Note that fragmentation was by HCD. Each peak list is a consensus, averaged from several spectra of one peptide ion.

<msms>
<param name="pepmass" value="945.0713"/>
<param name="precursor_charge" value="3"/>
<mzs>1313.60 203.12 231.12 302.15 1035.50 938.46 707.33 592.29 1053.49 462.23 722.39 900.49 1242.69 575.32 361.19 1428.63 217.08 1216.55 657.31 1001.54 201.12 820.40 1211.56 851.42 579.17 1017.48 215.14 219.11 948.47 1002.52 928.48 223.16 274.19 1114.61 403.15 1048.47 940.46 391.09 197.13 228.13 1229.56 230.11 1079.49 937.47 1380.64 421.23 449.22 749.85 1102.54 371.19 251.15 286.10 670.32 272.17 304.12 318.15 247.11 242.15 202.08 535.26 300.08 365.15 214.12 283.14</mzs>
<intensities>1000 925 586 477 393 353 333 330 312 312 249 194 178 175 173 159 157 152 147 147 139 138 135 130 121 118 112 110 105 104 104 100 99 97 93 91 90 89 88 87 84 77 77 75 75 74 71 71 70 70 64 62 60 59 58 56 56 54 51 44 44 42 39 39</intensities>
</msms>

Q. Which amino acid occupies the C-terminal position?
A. Arginine, i.e. R.

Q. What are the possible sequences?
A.
* TDADAADLITS(+56.03)DC(+57.02)DPYDSEFITGER (confidence 99%)

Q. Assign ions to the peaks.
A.
* 361.19 = y3+
* 462.23 = y4+
* 575.32 = y5+
* 722.39 = y6+
* 851.42 = y7+
* 938.46 = y8+
* 1053.49 = y9+
* 1216.55 = y10+
* 1313.60 = y11+
* 657.31 = y11++
* 1428.63 = y12+
* 217.08 = b2+
* 403.15 = b4+
* 371.19 = int(AADL)
* 391.09 = int(DC(+57.02)D)

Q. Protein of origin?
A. Isocitrate lyase (aceA, P0A9G6), residues 233 to 257.

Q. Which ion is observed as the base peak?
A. The peak at m/z 1313.60 is assigned to y11+, which represents the last 11 residues (PYDSEFITGER), charge 1+.

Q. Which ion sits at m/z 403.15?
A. The signal at m/z 403.15 corresponds to b4+, namely the first 4 residues (TDAD), charge 1+.